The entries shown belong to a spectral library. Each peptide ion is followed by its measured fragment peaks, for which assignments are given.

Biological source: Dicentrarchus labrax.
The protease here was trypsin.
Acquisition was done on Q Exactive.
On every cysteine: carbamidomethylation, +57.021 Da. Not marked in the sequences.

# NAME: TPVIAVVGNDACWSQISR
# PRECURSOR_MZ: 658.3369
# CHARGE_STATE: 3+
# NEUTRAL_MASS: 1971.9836
 Product m/z          int   Annotation
    1088.564           76
    1007.473          136           y8
     966.524           67          b10
     936.435          743           y7
     920.418           68
     918.435           67
     855.883           99
     831.454           65
     806.848           80
     797.347           97
     776.405          854           y6
     741.829          162
     733.321           83
     732.381          151
     680.433          220           b7
     619.296           75
     590.326         1000           y5
     581.365          527           b6
     563.353           82       b6-H2O
     553.372          104           a6
     503.295          216           y4
     488.290          130
     482.298          324           b5
     480.318           91 PVIAV internal
     464.286           94       b5-H2O
     411.260          112           b4
     386.166           97 VGND internal
     383.263           72           a4
     381.249          161 PVIA internal
     375.235          244           y3
     319.122          101
     310.212          120 PVI internal
     298.176          293           b3
     294.181           73
     287.098          153 GND internal
     284.196           67 VIA internal
     263.088          157
     262.151          292           y2
     243.134          112
     235.093          138
     229.118           94
     216.098          205  SQ internal
     215.139          135
     213.159           76  VI internal
     213.087           79
     201.123          133  IS internal
     199.181          179
     199.108          119           b2
     197.128          263  PV internal
     187.090          273
     185.165          126 VI-CO internal
     185.092          108
     183.149           71
     181.061           68
     175.119          299           y1
     173.129           81 IS-CO internal
     172.072           97  GN internal
     171.113           77           a2
     169.133          124 PV-CO internal
     159.092          671   immonium W
     147.113          236
     143.118           72
     142.069           74
     136.076          228
Probability: 99%

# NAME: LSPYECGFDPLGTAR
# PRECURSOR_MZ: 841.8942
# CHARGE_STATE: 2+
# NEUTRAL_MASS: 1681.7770
 Product m/z          int   Annotation
    1455.705           56
    1385.615           85          y12
    1222.552          292          y11
    1212.627          192
    1194.615           26
    1093.510          343          y10
    1076.483           34      y10-NH3
    1066.514           35
     951.540          123
     933.477          289           y9
     925.491           26
     924.475           37
     876.456          138           y8
     869.313          112
     833.328           33
     823.476           39
     820.323           79
     819.819           27
     811.816           38
     741.836          195       y13 2+
     735.962           25
     729.387          148           y7
     710.393           74
     698.276           26
     614.362         1000           y6
     607.317           29
     554.329           25
     550.197           67 PYEC internal
     521.227           42
     480.156           45 CGFD internal
     477.198           40 SPYE internal
     404.225          138           y4
     390.166          222 PYE internal
     372.155           41 PYE-H2O internal
     357.177           31
     348.156           32 SPY internal
     347.204           27           y3
     341.218           69
     330.144           33 SPY-H2O internal
     293.113           68  YE internal
     280.166           27       b3-H2O
     265.118           33 YE-CO internal
     262.139           49
     261.123          259  PY internal
     246.156           35           y2
     244.093           44
     240.133           33
     233.128          496 PY-CO internal
     228.134           28
     227.175           61
     216.098           42
     201.123           55           b2
     199.180          132
     185.092           35  SP internal
     175.119          164           y1
     173.129           45           a2
     158.093           31       y1-NH3
     147.113           84
     136.076          174   immonium Y
     133.043           45 immonium C(cam)
     130.086           29
     129.102           96
     129.066           33
     120.081           29   immonium F
Probability: 99%

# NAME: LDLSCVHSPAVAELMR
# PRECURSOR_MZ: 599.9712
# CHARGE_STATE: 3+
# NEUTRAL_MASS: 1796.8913
 Product m/z          int   Annotation
    1209.640           72          y11
    1110.571          400          y10
    1087.560           77
     986.512          309
     973.512          838           y9
     916.544          156
     886.481         1000           y8
     845.509           80
     842.910          202       y15 2+
     823.448          298
     799.338           79
     785.399           85       y14 2+
     776.891           74 y14-H2O 2+ M+1
     776.392           67   y14-H2O 2+
     766.426           76
     746.440          143
     728.853          153       y13 2+
     719.849           85   y13-H2O 2+
     718.390          132           y6
     712.308           79
     684.312          140
     665.376           89
     619.323          347           y5
     597.282           92
     571.229           80
     555.789           85       y10 2+
     548.287          147           y4
     546.783          128   y10-H2O 2+
     546.325           74
     534.340           65
     484.197          110 SCVH internal
     435.271           64
     419.243          178           y3
     361.154           62 LSC internal
     353.218          226
     343.143           86 LSC-H2O internal
     329.193           86
     305.181           84
     283.144           79
     282.181          200
     256.129           72 SPA internal
     254.186           61
     248.069           97  SC internal
     242.150           72 AVA internal
     237.134           78  VH internal
     237.123           70
     229.118          505           b2
     225.098          149  HS internal
     215.139           90
     204.134           73
     201.123          420           a2
     197.129           74
     187.144          119
     183.149           91
     183.113          314
     175.119          219           y1
     169.097          312  PA internal
     159.092           61
     157.134          105
     147.113           98
     141.102          117 PA-CO internal
     136.076          423
     133.043           88 immonium C(cam)
     129.102          149
Probability: 99%

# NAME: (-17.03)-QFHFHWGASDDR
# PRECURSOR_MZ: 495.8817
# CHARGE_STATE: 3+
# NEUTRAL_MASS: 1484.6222
 Product m/z          int   Annotation
     890.507           50
     806.342          238           y7
     794.332           37
     743.438          148
     742.479          122
     735.366           39
     722.297           59
     704.287           41
     680.294          212           b5
     652.298          230           a5
     650.347           87
     630.356           67
     620.263          632           y6
     563.242          166           y5
     551.282          119
     543.234          250           b4
     515.240          186           a4
     492.205          161           y4
     471.215           39 FHW internal
     462.201           61        b7 2+
     419.692           43
     405.174           41           y3
     404.213          131
     404.182           97
     396.166          429           b3
     371.155           63
     368.172          128           a3
     326.653          115
     290.146          566           y2
     290.129           42
     288.203          115
     285.134          210  FH internal
     273.119           43       y2-NH3
     268.108           67
     257.140          162 FH-CO internal
     251.150           82
     247.144           67
     244.108           45  WG internal
     231.113          106           a2
     223.155           65
     219.149          159
     218.149          108
     204.134           45
     201.123           45
     186.124           44
     185.165           39
     175.119          467           y1
     173.129           93
     170.060          157
     166.061           40
     159.092         1000   immonium W
     158.092           61       y1-NH3
     147.113           97
     136.076          232
     132.081          100
     130.086           38
     130.065          244
     129.102          204
     129.066           39  GA internal
     120.081          481   immonium F
     116.071           49
     115.087           37
     112.087           37 immonium R-NH3
     110.072          759   immonium H
Probability: 99%